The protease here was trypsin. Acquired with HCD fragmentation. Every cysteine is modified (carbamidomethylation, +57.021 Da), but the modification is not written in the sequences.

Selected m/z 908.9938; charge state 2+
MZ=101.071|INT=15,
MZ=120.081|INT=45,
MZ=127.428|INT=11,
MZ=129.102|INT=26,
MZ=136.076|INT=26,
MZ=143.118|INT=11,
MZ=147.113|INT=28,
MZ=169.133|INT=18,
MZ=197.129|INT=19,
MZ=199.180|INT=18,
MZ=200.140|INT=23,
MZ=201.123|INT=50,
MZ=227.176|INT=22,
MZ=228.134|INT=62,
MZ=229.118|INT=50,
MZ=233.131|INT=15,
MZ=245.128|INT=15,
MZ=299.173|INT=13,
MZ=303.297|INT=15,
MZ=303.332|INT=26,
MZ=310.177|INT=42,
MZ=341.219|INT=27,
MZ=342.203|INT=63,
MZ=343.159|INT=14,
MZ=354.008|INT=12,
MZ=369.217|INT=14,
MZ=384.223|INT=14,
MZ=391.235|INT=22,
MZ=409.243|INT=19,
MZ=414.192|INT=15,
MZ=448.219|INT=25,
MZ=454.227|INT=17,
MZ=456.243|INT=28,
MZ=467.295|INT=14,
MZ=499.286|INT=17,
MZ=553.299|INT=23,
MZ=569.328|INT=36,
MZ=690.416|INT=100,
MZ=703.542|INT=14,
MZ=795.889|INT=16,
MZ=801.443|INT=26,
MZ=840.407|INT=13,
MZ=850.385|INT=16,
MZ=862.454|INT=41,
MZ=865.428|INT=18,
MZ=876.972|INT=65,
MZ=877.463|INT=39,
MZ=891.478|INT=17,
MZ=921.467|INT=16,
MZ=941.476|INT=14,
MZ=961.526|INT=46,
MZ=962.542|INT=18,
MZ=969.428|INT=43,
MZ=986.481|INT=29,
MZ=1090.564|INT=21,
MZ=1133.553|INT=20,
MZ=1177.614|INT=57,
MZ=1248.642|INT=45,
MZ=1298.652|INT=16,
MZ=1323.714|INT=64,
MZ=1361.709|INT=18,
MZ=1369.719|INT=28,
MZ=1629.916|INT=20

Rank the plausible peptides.
#1 DILNLASEVGDPALVYK: 99%

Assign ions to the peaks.
129.102 = y1-18 | 136.076 = imm Y | 147.113 = y1 | 201.123 = a2 | 229.118 = b2 | 299.173 = internal NLA | 310.177 = y2 | 341.219 = internal ILN | 342.203 = b3 | 391.235 = y3-18 | 409.243 = y3 | 456.243 = b4 | 569.328 = b5 | 690.416 = y6 | 862.454 = y8 | 961.526 = y9 | 1090.564 = y10 | 1177.614 = y11 | 1248.642 = y12 | 1361.709 = y13

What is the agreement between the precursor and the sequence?
With a calculated m/z of 908.9882, the error comes to +6.2 ppm.